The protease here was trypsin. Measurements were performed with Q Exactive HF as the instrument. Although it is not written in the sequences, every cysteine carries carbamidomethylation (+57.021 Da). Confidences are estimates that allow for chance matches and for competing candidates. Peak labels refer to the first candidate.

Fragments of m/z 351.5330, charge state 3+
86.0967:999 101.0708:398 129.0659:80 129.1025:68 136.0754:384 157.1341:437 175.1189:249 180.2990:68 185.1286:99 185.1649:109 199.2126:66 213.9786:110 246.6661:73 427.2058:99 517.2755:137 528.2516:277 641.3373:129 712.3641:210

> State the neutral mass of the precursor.
Neutral mass: 1051.577 Da; formula: (m/z − 1.00728) × 3.

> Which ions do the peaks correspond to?
175.12 [y1 +R], 427.21 [y3 +HD], 528.25 [y4 +T], 641.34 [y5 +I], 129.07 [b2 +GA], 101.07 [a2], 157.13 [internal-IA-CO], 185.13 [internal-IA], 86.10 [immonium L/I]

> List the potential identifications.
GAVIAITHDR
Posterior probability: 99%

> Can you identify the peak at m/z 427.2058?
Assignment for m/z 427.2058: y3, i.e. the last 3 residues (HDR), charge 1+.

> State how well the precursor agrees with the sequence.
A theoretical m/z of 351.5331 puts the error at -0.3 ppm.